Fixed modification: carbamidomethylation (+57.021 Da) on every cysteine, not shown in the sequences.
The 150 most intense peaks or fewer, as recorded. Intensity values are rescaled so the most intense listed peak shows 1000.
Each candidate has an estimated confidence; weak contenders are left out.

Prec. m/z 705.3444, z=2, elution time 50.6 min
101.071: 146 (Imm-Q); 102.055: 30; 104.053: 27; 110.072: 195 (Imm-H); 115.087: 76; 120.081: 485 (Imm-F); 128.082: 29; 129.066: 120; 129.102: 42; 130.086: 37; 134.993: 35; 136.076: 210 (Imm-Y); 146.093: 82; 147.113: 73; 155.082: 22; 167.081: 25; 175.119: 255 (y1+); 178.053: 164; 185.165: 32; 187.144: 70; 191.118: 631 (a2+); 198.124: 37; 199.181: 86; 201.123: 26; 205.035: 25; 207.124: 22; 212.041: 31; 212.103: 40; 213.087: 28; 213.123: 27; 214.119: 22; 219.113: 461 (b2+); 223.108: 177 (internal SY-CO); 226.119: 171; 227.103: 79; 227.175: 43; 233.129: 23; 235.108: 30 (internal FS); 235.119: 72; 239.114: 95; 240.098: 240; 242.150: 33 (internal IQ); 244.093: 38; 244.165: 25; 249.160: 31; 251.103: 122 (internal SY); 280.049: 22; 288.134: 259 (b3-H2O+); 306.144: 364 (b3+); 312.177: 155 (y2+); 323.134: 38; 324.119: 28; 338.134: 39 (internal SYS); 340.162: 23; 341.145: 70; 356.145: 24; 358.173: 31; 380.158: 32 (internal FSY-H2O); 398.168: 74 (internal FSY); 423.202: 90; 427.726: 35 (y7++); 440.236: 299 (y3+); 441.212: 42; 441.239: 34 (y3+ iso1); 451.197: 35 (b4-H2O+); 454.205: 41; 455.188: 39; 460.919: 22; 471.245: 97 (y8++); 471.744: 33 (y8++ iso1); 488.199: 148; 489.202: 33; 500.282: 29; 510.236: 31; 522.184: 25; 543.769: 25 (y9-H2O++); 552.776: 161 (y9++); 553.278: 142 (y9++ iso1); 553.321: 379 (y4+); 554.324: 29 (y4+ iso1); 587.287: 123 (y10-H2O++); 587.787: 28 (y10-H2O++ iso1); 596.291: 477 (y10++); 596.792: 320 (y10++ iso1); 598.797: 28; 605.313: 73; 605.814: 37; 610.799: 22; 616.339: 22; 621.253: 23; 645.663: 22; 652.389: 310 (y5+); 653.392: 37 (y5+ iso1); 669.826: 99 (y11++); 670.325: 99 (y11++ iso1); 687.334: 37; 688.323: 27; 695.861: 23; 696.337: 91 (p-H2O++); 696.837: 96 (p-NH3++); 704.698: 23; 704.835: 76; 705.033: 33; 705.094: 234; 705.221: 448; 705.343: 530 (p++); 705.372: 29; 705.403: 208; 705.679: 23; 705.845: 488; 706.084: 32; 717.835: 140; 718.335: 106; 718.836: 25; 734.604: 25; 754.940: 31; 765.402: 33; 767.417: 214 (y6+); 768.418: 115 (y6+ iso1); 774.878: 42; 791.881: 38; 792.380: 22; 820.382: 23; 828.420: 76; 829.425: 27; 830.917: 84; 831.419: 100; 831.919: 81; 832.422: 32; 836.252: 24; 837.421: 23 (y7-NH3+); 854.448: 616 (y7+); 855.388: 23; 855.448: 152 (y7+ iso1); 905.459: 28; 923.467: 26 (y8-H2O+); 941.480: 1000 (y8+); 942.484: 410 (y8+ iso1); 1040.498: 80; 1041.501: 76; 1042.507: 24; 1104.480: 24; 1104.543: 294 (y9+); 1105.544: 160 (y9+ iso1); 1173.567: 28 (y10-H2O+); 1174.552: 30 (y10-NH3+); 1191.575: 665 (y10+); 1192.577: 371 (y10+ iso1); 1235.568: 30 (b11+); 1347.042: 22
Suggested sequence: AFSYSSDVIQHR (99%)
Elemental formula: C62H92N18O20; Error: +0.5 ppm; Explained intensity: 66%; Backbone bonds with an ion: 11 of 11; Protein's organism: Homo sapiens; Measured neutral mass: 1408.674 Da; Order not fixed by the main ion series: none

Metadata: Sample organism: Homo sapiens. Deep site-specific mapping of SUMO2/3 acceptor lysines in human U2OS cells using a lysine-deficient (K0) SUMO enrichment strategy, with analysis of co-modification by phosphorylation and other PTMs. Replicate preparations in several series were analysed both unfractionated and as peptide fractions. Sample details: strain: U2OS; material: cells; method: Q Exactive HF. The enzyme used for digestion was trypsin. The technique used to fragment the peptides was HCD.